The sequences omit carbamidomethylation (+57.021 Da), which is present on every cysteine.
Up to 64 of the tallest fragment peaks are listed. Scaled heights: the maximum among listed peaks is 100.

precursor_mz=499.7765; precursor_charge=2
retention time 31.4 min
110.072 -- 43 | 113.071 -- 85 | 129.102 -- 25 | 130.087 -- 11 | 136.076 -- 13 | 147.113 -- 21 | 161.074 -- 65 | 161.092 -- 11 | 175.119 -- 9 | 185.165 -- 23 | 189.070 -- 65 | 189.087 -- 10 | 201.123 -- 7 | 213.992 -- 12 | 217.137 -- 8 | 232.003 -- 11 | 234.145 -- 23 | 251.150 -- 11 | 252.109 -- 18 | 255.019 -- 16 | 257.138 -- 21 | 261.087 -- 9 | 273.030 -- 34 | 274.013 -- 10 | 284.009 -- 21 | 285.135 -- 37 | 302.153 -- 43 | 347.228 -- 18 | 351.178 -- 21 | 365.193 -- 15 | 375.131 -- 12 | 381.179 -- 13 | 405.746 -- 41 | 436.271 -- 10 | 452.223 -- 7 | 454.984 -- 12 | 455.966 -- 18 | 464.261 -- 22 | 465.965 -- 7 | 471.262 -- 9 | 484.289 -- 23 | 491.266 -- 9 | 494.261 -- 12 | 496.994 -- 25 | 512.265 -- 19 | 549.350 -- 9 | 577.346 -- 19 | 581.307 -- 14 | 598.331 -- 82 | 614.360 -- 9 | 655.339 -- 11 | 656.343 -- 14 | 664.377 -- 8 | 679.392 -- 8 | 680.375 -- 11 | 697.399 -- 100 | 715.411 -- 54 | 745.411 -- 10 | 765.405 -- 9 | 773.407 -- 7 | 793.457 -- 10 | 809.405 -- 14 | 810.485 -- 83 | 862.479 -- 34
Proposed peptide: GMLVNHLSK - confident
Mods: none | Elemental formula: C43H75N13O12S | Theoretical neutral mass: 997.5379 Da | Error: +0.6 ppm | Intensity explained: 56% | From protein: PR domain zinc finger protein 10 (PRDM10, Q9NQV6) | Protein positions: 740-748 | Protein's organism: Homo sapiens | Measured neutral mass: 997.538 Da | Residues the ladder does not order: none
Ion assignments: 147.113 [y1], 234.145 [y2], 347.228 [y3], 484.289 [y4], 598.331 [y5], 697.399 [y6], 810.485 [y7], 405.746 [y7²⁺], 471.262 [y8²⁺], 189.070 [b2], 302.153 [b3], 765.405 [b7], 129.102 [y1-H2O], 130.087 [y1-NH3], 581.307 [y5-NH3], 679.392 [y6-H2O], 680.375 [y6-NH3], 793.457 [y7-NH3], 161.074 [a2], 491.266 [precursor-NH3²⁺], 201.123 [int. LS], 251.150 [int. HL], 252.109 [int. NH], 351.178 [int. VNH], 365.193 [int. NHL], 452.223 [int. NHLS], 464.261 [int. LVNH], 110.072 [H immonium]

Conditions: Organism: Homo sapiens. Enzyme: trypsin. Fragmentation method: HCD.